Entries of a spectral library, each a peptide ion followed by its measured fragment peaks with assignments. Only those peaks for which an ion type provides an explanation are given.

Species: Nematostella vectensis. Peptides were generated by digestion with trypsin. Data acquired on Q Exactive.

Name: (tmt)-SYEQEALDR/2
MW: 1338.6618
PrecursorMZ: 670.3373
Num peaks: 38
101.071 3 imm Q
102.055 8 imm E
112.087 8 imm R-NH3
136.075 4 imm Y
157.108 3 y1-H2O
158.092 10 y1-NH3
175.118 100 y1
229.117 2 int. LD
230.169 41 tag ion
240.097 2 int. EQ-H2O
258.108 4 int. EQ
273.118 13 y2-NH3
289.206 5 a1
290.145 4 y2
317.201 16 b1
386.201 4 y3-NH3
403.229 3 y3
421.170 2 int. YEQ
452.269 5 a2
457.239 2 y4-NH3
474.265 22 y4
480.264 11 b2
581.311 5 a3
603.307 3 y5
609.306 22 b3
709.369 4 a4
713.352 2 y6-H2O
731.366 9 y6
737.363 18 b4
838.410 8 a5
860.409 6 y7
866.406 27 b5
909.445 3 a6
937.442 21 b6
1022.529 2 a7
1023.470 13 y8
1050.527 6 b7
1165.553 21 b8
P(correct): 99%